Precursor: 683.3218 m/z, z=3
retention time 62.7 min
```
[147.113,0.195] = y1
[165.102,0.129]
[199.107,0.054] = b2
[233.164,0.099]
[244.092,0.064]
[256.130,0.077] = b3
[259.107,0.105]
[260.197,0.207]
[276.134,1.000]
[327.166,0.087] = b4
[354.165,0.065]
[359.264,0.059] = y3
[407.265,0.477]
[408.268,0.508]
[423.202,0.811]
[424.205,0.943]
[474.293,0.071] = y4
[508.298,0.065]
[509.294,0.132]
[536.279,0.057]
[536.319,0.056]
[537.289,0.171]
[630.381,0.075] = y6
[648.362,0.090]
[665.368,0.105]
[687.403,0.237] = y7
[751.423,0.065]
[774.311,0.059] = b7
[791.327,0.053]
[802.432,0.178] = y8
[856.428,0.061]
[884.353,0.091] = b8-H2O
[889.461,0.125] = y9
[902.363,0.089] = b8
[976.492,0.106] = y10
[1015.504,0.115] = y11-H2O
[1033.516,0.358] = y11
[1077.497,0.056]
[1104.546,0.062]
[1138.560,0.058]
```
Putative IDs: {"TPGAW(diox)NDQIGSSDGGVDLVK": "probable, 85%"}
Modifications: dioxidation on W5 | Formula: C86H134N24O34 | Theoretical neutral mass: 2046.9494 Da | Precursor error: -2.9 ppm | Bonds covered: 14 of 19 | Protein's organism: Segatella baroniae | Neutral mass: 2046.944 Da | Order not shown by the fragments: T1-P2, W5-D7, G15-V16, L18-V19

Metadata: Taxon: Segatella baroniae B14. Conditions of this sample: strain: B14; material: cells; medium: M2-B. Protein cleavage by trypsin. Run on Q Exactive HF, fragmented with HCD.